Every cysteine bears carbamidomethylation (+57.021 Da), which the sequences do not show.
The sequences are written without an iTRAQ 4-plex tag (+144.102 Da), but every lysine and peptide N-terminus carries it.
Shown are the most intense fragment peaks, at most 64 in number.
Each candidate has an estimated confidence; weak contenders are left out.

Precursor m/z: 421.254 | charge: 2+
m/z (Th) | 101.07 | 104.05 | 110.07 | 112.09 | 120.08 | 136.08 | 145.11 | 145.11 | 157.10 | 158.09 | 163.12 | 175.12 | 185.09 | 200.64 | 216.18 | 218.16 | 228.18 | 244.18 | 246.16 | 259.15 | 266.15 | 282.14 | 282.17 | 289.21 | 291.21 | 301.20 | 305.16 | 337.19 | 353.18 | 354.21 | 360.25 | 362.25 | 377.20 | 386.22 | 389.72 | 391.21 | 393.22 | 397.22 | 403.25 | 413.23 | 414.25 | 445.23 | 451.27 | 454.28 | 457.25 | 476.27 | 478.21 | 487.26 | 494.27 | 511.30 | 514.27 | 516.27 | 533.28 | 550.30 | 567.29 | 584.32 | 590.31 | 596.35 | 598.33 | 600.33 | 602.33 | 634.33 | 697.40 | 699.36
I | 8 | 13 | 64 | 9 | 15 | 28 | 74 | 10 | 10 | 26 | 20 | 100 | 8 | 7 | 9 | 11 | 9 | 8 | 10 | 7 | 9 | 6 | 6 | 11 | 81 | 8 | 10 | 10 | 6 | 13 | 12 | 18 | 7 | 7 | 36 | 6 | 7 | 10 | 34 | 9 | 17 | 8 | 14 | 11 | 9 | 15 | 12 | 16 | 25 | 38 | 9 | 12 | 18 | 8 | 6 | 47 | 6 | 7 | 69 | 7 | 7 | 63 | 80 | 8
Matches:
#1 VSPPAAR (confidence 95%)
Mods: only the fixed ones
Elemental formula: C34[13C]3H64N11[15N]O10
Calculated mass: 840.4939 Da
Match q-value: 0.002
Source protein: Translocator protein (Tspo, P50637)
Taxon: Mus musculus
Observed mass: 840.493 Da
Order not fixed by the main ion series: P4-A5
Annotated peaks: 112.09 = imm(R-NH3) | 145.11 = cleaved tag | 158.09 = y1-NH3 | 175.12 = y1 | 216.18 = a1 | 244.18 = b1 | 246.16 = y2 | 266.15 = internal PPA | 282.14 = internal SPP | 337.19 = internal PPAA | 353.18 = internal SPPA | 397.22 = y4-NH3 | 414.25 = y4 | 494.27 = y5-NH3 | 511.30 = y5 | 596.35 = b5 | 598.33 = y6

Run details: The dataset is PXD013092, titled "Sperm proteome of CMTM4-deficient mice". organism=Mus musculus. Experimental condition: material: sperm; itraq mix: Cmtm4 knockout and wild type. The digestion used trypsin. Mass spectrometer used: Q Exactive.